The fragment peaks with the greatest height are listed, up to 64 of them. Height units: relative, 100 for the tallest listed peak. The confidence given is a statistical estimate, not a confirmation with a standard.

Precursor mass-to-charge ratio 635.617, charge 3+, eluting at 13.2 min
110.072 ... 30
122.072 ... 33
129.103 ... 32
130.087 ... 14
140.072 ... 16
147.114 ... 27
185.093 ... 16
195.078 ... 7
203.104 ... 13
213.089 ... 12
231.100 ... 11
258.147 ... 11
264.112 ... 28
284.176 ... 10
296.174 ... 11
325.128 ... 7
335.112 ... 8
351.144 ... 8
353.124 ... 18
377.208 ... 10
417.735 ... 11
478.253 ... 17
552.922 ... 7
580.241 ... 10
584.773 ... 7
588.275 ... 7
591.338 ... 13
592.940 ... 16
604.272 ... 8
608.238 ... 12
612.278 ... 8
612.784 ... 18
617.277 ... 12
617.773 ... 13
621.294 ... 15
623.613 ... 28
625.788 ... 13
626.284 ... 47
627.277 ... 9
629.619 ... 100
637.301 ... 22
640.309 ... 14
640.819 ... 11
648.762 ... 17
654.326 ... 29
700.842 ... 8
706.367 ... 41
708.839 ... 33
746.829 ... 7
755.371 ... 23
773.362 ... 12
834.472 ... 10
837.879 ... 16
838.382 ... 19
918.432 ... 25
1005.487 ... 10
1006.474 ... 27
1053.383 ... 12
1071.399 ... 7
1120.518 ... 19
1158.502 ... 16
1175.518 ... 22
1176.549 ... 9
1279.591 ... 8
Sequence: ETEEHSENDKDLTTEK
Probability: 0.99
Alternative assignments: none found
Mods: none
Formula: C76H121N21O36
Theoretical neutral mass: 1903.8283 Da
Share of listed intensity explained: 46%
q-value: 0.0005
Source protein: A-kinase anchor protein 200 (Akap200, Q9VLL3)
Location: 64-79
Species: Drosophila melanogaster
Precursor neutral mass: 1903.829 Da
Stretches of unproven order: E1-T2, S6-D9, T14-E15
Explained peaks: H immonium at 110.072 | y1-H2O at 129.103 | y1-NH3 at 130.087 | y1 at 147.114 | a2 at 203.104 | b2-H2O at 213.089 | b2 at 231.100 | y2-H2O at 258.147 | y5++ at 296.174 | y3 at 377.208 | y7++ at 417.735 | y4 at 478.253 | y10-NH3++ at 588.275 | y5 at 591.338 | b5-H2O at 608.238 | precursor-H2O+++ at 629.619 | y11++ at 640.309 | b11-H2O++ at 648.762 | y6 at 706.367 | y12++ at 708.839 | y13++ at 773.362 | y7 at 834.472 | y14++ at 837.879 | y14++ isotope at 838.382 | b9-H2O at 1053.383 | b9 at 1071.399

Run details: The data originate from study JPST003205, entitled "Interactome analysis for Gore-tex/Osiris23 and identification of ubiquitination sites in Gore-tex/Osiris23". Species of origin: Drosophila melanogaster. Recorded for this sample: strain: Schneider 2 (S2) cells; material: cultured cells; medium: Sf-900II serum-free medium. Digestion of the proteins employed trypsin.